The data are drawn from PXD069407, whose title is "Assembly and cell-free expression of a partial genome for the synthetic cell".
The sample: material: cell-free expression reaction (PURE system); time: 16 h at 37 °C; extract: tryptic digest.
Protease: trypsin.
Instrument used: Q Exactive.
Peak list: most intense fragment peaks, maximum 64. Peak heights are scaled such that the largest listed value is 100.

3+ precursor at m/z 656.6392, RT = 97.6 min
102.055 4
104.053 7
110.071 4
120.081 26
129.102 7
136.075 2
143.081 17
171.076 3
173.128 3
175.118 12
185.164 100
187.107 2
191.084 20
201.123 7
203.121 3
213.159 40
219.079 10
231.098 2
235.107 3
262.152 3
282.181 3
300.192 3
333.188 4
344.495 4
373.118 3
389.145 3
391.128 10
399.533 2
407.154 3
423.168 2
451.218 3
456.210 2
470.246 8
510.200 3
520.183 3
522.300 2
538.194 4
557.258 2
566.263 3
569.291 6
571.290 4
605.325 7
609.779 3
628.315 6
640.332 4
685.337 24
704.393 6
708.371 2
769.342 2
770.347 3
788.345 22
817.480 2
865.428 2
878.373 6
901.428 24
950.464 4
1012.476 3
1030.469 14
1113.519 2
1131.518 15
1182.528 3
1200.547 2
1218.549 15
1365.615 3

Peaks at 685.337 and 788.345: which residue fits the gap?
The spacing comes out at 103.008. That corresponds to cysteine (C), residue mass 103.009.

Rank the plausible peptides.
* VLSMGDFSTELCGGTHASR 0.99

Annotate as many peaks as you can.
y1 = 175.118, y2 = 262.152, y3 = 333.188, y4 = 470.246, y5 = 571.290, y6 = 628.315, y7 = 685.337, y8 = 788.345, y9 = 901.428, y9++ = 451.218, y10 = 1030.469, y11 = 1131.518, y11++ = 566.263, y12 = 1218.549, y12++ = 609.779, y13 = 1365.615, y15++ = 769.342, y17++ = 878.373, b2 = 213.159, b3 = 300.192, y11-H2O++ = 557.258, y12-H2O = 1200.547, b3-H2O = 282.181, a2 = 185.164, internal LS-CO = 173.128, internal SM-CO = 191.084, internal LS = 201.123, internal SM = 219.079, internal TE = 231.098, internal FS = 235.107, internal SMGD = 391.128, internal GDFS = 407.154, imm. E = 102.055, imm. M = 104.053, imm. H = 110.071, imm. F = 120.081

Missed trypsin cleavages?
None present.

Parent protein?
Alanine--tRNA ligase (alaS, Q8X3W8, Escherichia coli), residues 655 to 673.